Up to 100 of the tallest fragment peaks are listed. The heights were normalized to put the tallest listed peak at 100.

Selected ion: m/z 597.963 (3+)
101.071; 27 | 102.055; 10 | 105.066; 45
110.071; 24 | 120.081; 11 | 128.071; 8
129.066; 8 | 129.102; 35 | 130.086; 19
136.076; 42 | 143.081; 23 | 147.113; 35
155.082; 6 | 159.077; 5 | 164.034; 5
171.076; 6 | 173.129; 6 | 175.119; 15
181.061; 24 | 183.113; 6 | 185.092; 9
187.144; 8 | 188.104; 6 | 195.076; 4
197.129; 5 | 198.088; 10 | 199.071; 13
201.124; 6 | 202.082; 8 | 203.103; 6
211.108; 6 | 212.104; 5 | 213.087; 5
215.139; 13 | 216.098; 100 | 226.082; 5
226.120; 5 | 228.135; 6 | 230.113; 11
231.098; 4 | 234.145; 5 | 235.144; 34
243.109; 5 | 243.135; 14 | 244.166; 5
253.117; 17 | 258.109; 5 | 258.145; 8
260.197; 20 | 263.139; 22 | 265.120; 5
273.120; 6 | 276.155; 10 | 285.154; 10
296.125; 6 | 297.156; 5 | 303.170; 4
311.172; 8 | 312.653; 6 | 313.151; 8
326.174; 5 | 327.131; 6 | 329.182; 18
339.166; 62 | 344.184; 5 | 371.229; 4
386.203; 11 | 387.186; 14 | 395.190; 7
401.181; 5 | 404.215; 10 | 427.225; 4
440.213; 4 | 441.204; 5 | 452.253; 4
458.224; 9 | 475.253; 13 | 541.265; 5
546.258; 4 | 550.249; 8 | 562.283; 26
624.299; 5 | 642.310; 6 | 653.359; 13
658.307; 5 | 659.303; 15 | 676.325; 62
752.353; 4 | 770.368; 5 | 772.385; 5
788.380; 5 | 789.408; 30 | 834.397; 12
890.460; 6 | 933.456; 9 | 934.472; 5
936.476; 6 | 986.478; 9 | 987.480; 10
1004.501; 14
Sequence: SQLETTQNTLNSAQEK (99%)
Modifications: none
Formula: C72H122N22O31
Calculated mass: 1790.8646 Da
Explained intensity: 45%
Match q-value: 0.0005
Organism: Drosophila melanogaster
Observed mass: 1790.867 Da
What each peak is: 101.071: Q immonium, 102.055: E immonium, 129.102: y1-H2O, 130.086: y1-NH3, 147.113: y1, 188.104: a2, 198.088: b2-H2O, 199.071: b2-NH3, 216.098: b2, 258.145: y2-H2O, 273.120: int. NSA, 276.155: y2, 311.172: b3-H2O, 329.182: b3, 344.184: int. LET, 386.203: y3-H2O, 387.186: y3-NH3, 401.181: int. NSAQ, 404.215: y3, 440.213: b4-H2O, 458.224: b4, 475.253: y4, 541.265: b5-H2O, 562.283: y5, 642.310: b6-H2O, 659.303: y6-NH3, 676.325: y6, 770.368: b7-H2O, 772.385: y7-NH3, 788.380: b7, 789.408: y7, 890.460: y8, 987.480: y9-NH3, 1004.501: y9

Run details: Taxonomy: Drosophila melanogaster. The proteins were cleaved with trypsin. Acquired on Q Exactive with HCD.